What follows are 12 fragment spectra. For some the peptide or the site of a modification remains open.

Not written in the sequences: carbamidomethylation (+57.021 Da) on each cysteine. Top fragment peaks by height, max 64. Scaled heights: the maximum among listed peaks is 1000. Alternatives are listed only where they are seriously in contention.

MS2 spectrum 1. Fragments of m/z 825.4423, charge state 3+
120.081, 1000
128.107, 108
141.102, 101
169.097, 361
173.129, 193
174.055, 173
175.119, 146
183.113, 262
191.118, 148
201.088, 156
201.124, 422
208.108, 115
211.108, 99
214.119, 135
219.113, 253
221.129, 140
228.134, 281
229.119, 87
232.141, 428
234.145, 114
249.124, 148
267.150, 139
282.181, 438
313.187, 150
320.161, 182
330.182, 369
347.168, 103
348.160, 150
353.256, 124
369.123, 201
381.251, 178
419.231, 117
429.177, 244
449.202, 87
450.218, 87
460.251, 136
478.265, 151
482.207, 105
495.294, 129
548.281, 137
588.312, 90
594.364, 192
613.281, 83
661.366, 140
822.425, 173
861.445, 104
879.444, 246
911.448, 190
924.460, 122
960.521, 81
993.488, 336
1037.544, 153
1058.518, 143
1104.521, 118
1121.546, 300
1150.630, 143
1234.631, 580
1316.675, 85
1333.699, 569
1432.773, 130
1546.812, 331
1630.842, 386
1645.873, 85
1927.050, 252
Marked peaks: {"175.119": "y1 +R", "232.141": "y2 +G", "347.168": "y3 +D", "460.251": "y4 +L", "588.312": "y5 +Q", "822.425": "y7 +PH", "879.444": "y8 +G", "993.488": "y9 +N", "1121.546": "y10 +Q", "1234.631": "y11 +L", "1333.699": "y12 +V", "1432.773": "y13 +V", "1546.812": "y14 +N", "1645.873": "y15 +V", "1927.050": "y18 +PAL", "201.124": "b2 +VT", "419.231": "b4 +FA", "1104.521": "y10-NH3", "1316.675": "y12-NH3", "183.113": "b2-H2O", "330.182": "b3-H2O", "173.129": "a2", "141.102": "int. PA-CO", "169.097": "int. PA", "191.118": "int. FA-CO", "201.088": "int. AE", "214.119": "int. VN", "219.113": "int. FA", "221.129": "int. TF-CO", "229.119": "int. LD", "249.124": "int. TF", "282.181": "int. PAL", "313.187": "int. VNV", "320.161": "int. TFA", "381.251": "int. PALV", "449.202": "int. TFAE", "495.294": "int. PALVN", "594.364": "int. PALVNV", "120.081": "immonium F"}
Suggested sequence: VTFAEPALVNVVLQNGPHQLDGR (99%)
Explained intensity: 71% | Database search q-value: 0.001

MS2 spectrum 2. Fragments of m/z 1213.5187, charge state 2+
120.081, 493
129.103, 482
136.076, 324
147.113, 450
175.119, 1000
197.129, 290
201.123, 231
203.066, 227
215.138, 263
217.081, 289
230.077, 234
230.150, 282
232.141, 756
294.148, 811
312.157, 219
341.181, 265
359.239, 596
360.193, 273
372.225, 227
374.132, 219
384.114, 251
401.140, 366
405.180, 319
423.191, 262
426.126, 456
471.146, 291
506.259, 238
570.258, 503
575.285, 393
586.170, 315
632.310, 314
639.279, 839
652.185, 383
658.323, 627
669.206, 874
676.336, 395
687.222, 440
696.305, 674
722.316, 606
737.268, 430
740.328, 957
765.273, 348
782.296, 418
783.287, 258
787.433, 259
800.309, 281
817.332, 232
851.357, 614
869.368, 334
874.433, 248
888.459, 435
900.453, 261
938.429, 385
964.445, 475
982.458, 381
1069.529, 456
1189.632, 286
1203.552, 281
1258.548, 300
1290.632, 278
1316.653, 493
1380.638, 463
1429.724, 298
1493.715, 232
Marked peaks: {"147.113": "y1 +K", "294.148": "y2 +M(+15.99)", "423.191": "y3 +E", "570.258": "y4 +F", "203.066": "b2 +SD", "374.132": "b4 +NG", "817.332": "b8", "129.103": "y1-H2O", "230.150": "y2-CH4SO", "405.180": "y3-H2O", "506.259": "y4-CH4SO", "639.279": "y5-H3PO4", "740.328": "y6-H3PO4", "869.368": "y7-H3PO4", "982.458": "y8-H3PO4", "471.146": "b5-NH3", "586.170": "b6-NH3", "687.222": "b7-NH3", "800.309": "b8-NH3", "401.140": "int. DNGN", "120.081": "immonium F"}
Suggested sequence: SDNGNDTLLTDSILETS(+79.97)FEM(+15.99)K (95%)
Explained intensity: 34% | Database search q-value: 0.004

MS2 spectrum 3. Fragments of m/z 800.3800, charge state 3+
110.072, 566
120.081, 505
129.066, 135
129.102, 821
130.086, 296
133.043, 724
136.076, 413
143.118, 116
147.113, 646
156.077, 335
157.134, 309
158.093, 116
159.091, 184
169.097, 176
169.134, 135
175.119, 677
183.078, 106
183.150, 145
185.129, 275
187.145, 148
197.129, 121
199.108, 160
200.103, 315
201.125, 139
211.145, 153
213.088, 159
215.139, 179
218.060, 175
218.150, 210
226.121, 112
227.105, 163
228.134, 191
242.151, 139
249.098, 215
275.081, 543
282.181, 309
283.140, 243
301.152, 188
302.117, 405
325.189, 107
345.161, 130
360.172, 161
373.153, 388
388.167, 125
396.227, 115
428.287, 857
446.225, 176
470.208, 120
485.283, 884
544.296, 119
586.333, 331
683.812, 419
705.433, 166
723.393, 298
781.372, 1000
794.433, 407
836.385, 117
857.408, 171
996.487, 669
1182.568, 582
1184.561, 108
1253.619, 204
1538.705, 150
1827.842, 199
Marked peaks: {"175.119": "y1 +R", "485.283": "y5", "586.333": "y6 +T", "723.393": "y7 +H", "794.433": "y8 +A", "996.487": "y10 +SD", "1182.568": "y11 +W", "1253.619": "y12 +A", "836.385": "y16^2+", "1827.842": "y18 +GV", "185.129": "b2 +LA", "345.161": "b3 +C", "158.093": "y1-NH3", "446.225": "y9-H2O^2+", "1538.705": "y15-H2O", "157.134": "a2", "228.134": "int. GGL", "275.081": "int. CGG", "388.167": "int. CGGL", "110.072": "immonium H", "133.043": "immonium C(cam)", "159.091": "immonium W"}
Suggested sequence: LACGGLGVDSDTAWSDAHTPAAAR (90%)
Explained intensity: 41% | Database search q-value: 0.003

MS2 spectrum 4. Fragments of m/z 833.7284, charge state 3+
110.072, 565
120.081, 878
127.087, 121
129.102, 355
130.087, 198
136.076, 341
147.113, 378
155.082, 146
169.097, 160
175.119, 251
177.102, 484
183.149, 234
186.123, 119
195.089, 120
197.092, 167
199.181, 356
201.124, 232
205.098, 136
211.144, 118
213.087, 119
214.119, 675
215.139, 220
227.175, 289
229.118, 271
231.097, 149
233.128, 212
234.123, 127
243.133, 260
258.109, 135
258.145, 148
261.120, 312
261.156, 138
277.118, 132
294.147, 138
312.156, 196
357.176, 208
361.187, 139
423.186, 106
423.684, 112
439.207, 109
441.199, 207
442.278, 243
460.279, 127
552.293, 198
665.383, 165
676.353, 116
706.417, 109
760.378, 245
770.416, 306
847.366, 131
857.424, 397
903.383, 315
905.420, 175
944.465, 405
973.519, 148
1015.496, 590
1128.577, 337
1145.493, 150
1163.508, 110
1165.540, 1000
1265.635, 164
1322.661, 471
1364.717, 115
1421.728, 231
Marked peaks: {"147.113": "y1 +K", "460.279": "y4 +ALE", "676.353": "y6 +TD", "905.420": "y8 +ND", "1165.540": "y10 +PY", "205.098": "b2 +GF", "129.102": "y1-H2O", "130.087": "y1-NH3", "258.145": "y2-H2O", "177.102": "a2", "234.123": "a3", "439.207": "int. PGFH", "552.293": "int. PGFHL", "665.383": "int. PGFHLI", "110.072": "immonium H", "120.081": "immonium F", "136.076": "immonium Y"}
Suggested sequence: GFGPYM(+15.99)PGFHLIPYNDTDALEK via the M+1 peak (65%); GFGPYMP(+15.99)GFHLIPYNDTDALEK via the M+1 peak (20%)
Same sequence; the site is what is uncertain.

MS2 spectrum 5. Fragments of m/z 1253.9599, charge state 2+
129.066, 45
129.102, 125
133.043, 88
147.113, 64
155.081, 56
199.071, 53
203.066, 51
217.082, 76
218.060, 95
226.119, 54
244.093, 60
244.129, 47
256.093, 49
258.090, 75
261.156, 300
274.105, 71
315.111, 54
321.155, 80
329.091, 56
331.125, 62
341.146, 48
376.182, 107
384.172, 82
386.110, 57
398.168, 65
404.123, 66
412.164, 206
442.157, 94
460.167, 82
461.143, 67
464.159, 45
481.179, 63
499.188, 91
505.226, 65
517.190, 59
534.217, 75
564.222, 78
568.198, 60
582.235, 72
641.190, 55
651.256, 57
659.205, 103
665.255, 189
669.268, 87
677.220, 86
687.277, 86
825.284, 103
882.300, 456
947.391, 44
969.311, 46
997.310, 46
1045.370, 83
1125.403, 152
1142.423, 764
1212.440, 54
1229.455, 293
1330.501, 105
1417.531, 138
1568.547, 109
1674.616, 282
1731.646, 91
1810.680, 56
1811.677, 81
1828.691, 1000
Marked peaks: {"147.113": "y1 +K", "261.156": "y2 +N", "376.182": "y3 +D", "505.226": "y4 +E", "665.255": "y5 +C", "825.284": "y6 +C", "882.300": "y7 +G", "1045.370": "y8 +Y", "1142.423": "y9 +P", "1229.455": "y10 +S", "1330.501": "y11 +T", "1417.531": "y12 +S", "1674.616": "y14 +PC", "1731.646": "y15 +G", "1828.691": "y16 +P", "129.066": "b2 +GA", "244.093": "b3 +D", "331.125": "b4 +S", "460.167": "b5 +E", "517.190": "b6 +G", "677.220": "b7 +C", "129.102": "y1-H2O", "244.129": "y2-NH3", "1125.403": "y9-NH3", "1810.680": "y16-H2O", "1811.677": "y16-NH3", "442.157": "b5-H2O", "659.205": "b7-H2O", "155.081": "int. PG", "199.071": "int. SE-H2O", "203.066": "int. DS", "217.082": "int. SE", "218.060": "int. GC", "256.093": "int. ADS-H2O", "258.090": "int. CP", "274.105": "int. ADS", "315.111": "int. GCP", "412.164": "int. CPGP", "133.043": "immonium C(cam)"}
Suggested sequence: GADSEGCPGPCSTSPYGCCEDNK via the M+2 peak (99%)
Explained intensity: 78% | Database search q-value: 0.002

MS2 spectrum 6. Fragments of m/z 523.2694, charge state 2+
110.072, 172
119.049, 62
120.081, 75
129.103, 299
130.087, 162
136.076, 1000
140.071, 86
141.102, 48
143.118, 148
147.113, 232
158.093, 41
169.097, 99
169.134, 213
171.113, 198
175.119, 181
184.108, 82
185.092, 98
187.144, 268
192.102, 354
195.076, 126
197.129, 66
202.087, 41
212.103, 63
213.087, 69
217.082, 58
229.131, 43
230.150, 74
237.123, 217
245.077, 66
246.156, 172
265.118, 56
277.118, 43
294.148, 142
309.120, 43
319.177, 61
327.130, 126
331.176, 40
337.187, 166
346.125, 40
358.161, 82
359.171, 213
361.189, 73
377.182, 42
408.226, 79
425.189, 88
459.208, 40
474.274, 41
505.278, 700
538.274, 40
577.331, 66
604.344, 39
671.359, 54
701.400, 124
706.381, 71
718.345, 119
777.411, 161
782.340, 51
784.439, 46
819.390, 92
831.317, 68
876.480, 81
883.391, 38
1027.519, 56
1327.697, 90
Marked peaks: {"147.113": "y1 +K", "337.187": "y2 +W(+3.99)", "408.226": "y3 +A", "505.278": "y4 +P", "604.344": "y5 +V", "701.400": "y6 +P", "129.103": "y1-H2O", "130.087": "y1-NH3", "319.177": "y2-H2O", "212.103": "b2-H2O", "213.087": "b2-NH3", "327.130": "b3-H2O", "359.171": "int. PAW(+3.99)"}
Suggested sequence: QTDPVPAW(+3.99)K (90%)
Explained intensity: 29% | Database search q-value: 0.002

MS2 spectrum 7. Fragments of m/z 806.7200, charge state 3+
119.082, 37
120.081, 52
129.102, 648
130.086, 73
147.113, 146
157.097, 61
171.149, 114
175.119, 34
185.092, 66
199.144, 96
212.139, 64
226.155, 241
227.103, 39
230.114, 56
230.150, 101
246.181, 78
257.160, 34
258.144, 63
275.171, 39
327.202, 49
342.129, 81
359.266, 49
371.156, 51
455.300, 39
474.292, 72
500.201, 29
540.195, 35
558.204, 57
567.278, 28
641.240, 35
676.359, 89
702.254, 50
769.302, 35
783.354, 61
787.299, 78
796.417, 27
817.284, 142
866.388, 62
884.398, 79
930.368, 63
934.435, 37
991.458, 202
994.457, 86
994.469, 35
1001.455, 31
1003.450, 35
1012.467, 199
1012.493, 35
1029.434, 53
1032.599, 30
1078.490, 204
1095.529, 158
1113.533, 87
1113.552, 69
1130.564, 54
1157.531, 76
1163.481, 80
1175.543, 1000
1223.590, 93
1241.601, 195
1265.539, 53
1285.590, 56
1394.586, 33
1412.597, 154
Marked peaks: {"147.113": "y1 +K", "246.181": "y2 +V", "359.266": "y3 +I", "474.292": "y4 +D", "934.435": "y8", "991.458": "y9 +G", "1078.490": "y10 +S", "1175.543": "y11 +P", "230.150": "b2 +KT", "327.202": "b3 +P", "455.300": "b4 +K", "796.417": "b7 +PED", "1012.493": "b9 +SE", "1113.533": "b10 +T", "1241.601": "b11 +Q", "1029.434": "b19^2+", "129.102": "y1-H2O", "130.086": "y1-NH3", "1157.531": "y11-H2O", "1285.590": "y12-H2O", "212.139": "b2-H2O", "1095.529": "b10-H2O", "1223.590": "b11-H2O", "157.097": "int. PS-CO", "185.092": "int. PS", "226.155": "int. PK", "227.103": "int. PE", "230.114": "int. TQ", "342.129": "int. PED", "371.156": "int. PSGE", "500.201": "int. PSGEE", "558.204": "int. PEDSE", "567.278": "int. PKPED"}
Suggested sequence: KTPKPEDSETQPSGEESDDIVK via the M+2 peak (99%)
Explained intensity: 67% | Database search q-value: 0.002

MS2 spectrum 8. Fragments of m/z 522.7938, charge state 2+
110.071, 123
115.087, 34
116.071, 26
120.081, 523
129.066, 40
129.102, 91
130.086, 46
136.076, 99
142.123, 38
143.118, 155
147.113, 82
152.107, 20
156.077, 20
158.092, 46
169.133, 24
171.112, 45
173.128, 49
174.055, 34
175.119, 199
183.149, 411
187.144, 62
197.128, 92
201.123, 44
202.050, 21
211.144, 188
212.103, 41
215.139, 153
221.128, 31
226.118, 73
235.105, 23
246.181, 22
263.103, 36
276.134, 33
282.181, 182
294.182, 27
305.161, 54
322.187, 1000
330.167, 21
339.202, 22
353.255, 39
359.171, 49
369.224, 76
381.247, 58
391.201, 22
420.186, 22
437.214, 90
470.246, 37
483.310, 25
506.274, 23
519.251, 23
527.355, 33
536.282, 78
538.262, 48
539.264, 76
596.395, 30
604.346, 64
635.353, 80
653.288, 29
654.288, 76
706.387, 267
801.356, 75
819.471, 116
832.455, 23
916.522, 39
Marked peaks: {"147.113": "y1 +K", "246.181": "y2 +V", "916.522": "y7", "226.118": "b2 +QP", "339.202": "b3 +L", "129.102": "y1-H2O", "130.086": "y1-NH3", "391.201": "b6-H2O^2+", "110.071": "immonium H"}
Suggested sequence: QPLWHHVK (60%)

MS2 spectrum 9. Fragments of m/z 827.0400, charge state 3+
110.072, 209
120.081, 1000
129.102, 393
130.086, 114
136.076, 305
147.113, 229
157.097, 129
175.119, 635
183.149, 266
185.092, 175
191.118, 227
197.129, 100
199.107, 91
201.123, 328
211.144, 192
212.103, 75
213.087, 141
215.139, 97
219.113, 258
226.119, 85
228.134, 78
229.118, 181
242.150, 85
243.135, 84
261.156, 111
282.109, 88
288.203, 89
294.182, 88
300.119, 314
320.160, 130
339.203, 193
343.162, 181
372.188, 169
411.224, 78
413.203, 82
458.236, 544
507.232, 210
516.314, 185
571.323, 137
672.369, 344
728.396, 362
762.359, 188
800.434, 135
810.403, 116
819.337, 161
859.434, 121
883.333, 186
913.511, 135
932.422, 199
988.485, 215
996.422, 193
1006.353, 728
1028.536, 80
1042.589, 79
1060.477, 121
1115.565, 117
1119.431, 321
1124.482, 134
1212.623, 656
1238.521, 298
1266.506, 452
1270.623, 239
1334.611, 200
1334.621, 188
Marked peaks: {"175.119": "y1 +R", "516.314": "y4 +LLD", "728.396": "y6 +PD", "859.434": "y7 +M", "988.485": "y8 +E", "185.092": "b3-H2O^2+", "110.072": "immonium H", "120.081": "immonium F"}
Suggested sequence: KQ(+0.98)EHEEFETCGIEMPDLLDR via the M+2 peak (80%); KQEHEEFETCGIEMPDLLDR via the M+3 peak (5%)
Either deamidation, or the instrument picked a heavier isotope.

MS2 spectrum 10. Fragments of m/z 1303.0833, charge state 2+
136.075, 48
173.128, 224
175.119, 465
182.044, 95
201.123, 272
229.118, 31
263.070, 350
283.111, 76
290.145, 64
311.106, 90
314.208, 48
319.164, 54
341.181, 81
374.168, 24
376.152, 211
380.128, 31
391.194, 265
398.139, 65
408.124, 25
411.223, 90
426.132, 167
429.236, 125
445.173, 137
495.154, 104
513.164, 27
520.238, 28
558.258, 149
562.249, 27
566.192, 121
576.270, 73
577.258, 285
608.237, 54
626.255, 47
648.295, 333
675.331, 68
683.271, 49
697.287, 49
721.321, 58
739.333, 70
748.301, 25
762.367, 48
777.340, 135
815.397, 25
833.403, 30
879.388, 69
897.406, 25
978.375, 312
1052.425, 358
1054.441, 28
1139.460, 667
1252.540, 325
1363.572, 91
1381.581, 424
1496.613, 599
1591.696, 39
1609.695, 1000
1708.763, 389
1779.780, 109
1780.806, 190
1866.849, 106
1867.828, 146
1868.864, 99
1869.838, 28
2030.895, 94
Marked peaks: {"175.119": "y1 +R", "290.145": "y2 +D", "391.194": "y3 +T", "520.238": "y4 +E", "577.258": "y5 +G", "648.295": "y6 +A", "777.340": "y7 +E", "1052.425": "y9 +GW(+31.99)", "1139.460": "y10 +S", "1252.540": "y11 +L", "1381.581": "y12 +E", "1496.613": "y13 +D", "1609.695": "y14 +L", "1708.763": "y15 +V", "1866.849": "y17 +SA", "201.123": "b2 +SL", "314.208": "b3 +I", "429.236": "b4 +D", "576.270": "b5 +M(+15.99)", "739.333": "b6 +Y", "897.406": "b8 +SA", "374.168": "y3-NH3", "978.375": "y8-NH3", "1363.572": "y12-H2O", "1591.696": "y14-H2O", "411.223": "b4-H2O", "558.258": "b5-H2O", "675.331": "b6-CH4SO", "721.321": "b6-H2O", "762.367": "b7-CH4SO", "833.403": "b8-CH4SO", "879.388": "b8-H2O", "173.128": "a2", "229.118": "int. ID", "263.070": "int. DM(+15.99)", "283.111": "int. M(+15.99)Y-CO", "311.106": "int. M(+15.99)Y", "376.152": "int. IDM(+15.99)", "380.128": "int. M(+15.99)YS-H2O", "398.139": "int. M(+15.99)YS", "426.132": "int. DM(+15.99)Y", "513.164": "int. DM(+15.99)YS", "136.075": "immonium Y"}
Suggested sequence: SLIDM(+15.99)YSAVLDELSGW(+31.99)EAGETDR (90%)
Explained intensity: 84% | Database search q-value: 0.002

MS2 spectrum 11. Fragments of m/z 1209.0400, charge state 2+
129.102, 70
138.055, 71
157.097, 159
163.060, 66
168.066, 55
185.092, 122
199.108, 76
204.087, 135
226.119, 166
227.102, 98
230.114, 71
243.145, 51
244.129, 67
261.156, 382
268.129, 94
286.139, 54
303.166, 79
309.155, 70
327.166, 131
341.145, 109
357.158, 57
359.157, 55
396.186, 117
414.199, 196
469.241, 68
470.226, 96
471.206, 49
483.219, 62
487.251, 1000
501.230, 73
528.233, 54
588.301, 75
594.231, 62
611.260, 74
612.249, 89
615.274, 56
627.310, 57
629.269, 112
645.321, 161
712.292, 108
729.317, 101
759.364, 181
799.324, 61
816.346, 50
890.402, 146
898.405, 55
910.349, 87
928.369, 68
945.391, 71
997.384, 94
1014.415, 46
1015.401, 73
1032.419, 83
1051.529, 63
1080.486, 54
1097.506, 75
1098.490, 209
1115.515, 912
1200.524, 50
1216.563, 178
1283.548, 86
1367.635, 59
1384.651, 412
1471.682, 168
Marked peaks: {"261.156": "y2 +NK", "487.251": "y4 +PE", "588.301": "y5 +T", "645.321": "y6 +G", "759.364": "y7 +N", "890.402": "y8 +M", "1115.515": "y10 +PQ", "1216.563": "y11 +T", "1384.651": "y13 +PA", "1471.682": "y14 +S", "185.092": "b2 +SP", "286.139": "b3 +T", "414.199": "b4 +Q", "501.230": "b5 +S", "615.274": "b6 +N", "729.317": "b7 +N", "816.346": "b8 +S", "945.391": "b9 +E", "1032.419": "b10 +S", "1200.524": "b12 +PA", "129.102": "y1-H2O", "243.145": "y2-H2O", "244.129": "y2-NH3", "469.241": "y4-H2O", "470.226": "y4-NH3", "627.310": "y6-H2O", "1097.506": "y10-H2O", "1098.490": "y10-NH3", "1367.635": "y13-NH3", "268.129": "b3-H2O", "396.186": "b4-H2O", "483.219": "b5-H2O", "712.292": "b7-NH3", "799.324": "b8-NH3", "928.369": "b9-NH3", "1014.415": "b10-H2O", "1015.401": "b10-NH3", "1283.548": "b13-H2O", "157.097": "a2", "199.108": "int. PT", "226.119": "int. PQ", "227.102": "int. PE", "230.114": "int. TQ", "309.155": "int. PTQ-H2O", "327.166": "int. PTQ", "341.145": "int. PEN", "357.158": "int. PQM", "629.269": "int. PQMNGT"}
Suggested sequence: SPTQSNNSESPATPQMNGTPENK via the M+1 peak (99%)
Explained intensity: 86% | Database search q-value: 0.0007

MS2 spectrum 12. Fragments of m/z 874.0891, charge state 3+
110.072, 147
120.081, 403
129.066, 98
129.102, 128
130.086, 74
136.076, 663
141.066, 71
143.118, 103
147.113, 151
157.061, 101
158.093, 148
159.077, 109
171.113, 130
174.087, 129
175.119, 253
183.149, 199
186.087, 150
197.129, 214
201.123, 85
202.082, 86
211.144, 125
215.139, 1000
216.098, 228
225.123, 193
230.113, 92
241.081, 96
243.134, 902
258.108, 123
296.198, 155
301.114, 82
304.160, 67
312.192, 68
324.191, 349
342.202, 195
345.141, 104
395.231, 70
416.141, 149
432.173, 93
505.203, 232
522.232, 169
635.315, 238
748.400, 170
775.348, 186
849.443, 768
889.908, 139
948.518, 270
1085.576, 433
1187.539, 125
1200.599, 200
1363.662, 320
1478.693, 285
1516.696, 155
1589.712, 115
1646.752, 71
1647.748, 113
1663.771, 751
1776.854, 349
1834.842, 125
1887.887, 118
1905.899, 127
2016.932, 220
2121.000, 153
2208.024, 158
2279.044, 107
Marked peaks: {"175.119": "y1 +R", "304.160": "y2 +E", "522.232": "y3 +W(+31.99)", "635.315": "y4 +L", "748.400": "y5 +L", "849.443": "y6 +T", "948.518": "y7 +V", "1085.576": "y8 +H", "1200.599": "y9 +D", "1363.662": "y10 +Y", "1478.693": "y11 +D", "1663.771": "y13 +GQ", "1776.854": "y14 +L", "1905.899": "y15 +E", "2121.000": "y17 +SQ", "2208.024": "y18 +S", "2279.044": "y19 +A", "243.134": "b2 +EL", "342.202": "b3 +V", "158.093": "y1-NH3", "505.203": "y3-NH3", "1589.712": "y12-NH3", "1646.752": "y13-NH3", "1887.887": "y15-H2O", "2016.932": "y16-NH3", "225.123": "b2-H2O", "324.191": "b3-H2O", "395.231": "b4-H2O", "215.139": "a2", "141.066": "int. AS-H2O", "143.118": "int. VA-CO", "159.077": "int. AS", "171.113": "int. VA", "186.087": "int. GQ", "201.123": "int. VT", "216.098": "int. SQ", "230.113": "int. QE-CO", "258.108": "int. QE", "301.114": "int. GQD", "345.141": "int. SQE", "432.173": "int. SSQE", "110.072": "immonium H", "136.076": "immonium Y", "1647.748": "y13-NH3 iso1"}
Suggested sequence: ELVASSQELGQDYDHVTLLW(+31.99)ER (90%)
Explained intensity: 79% | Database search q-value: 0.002

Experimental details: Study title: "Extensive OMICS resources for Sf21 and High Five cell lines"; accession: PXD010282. The study's record names Spodoptera frugiperda and Trichoplusia ni. The digesting enzyme was trypsin. The peak lists were processed by MaxQuant, which moves fragments of known charge to their 1+ m/z.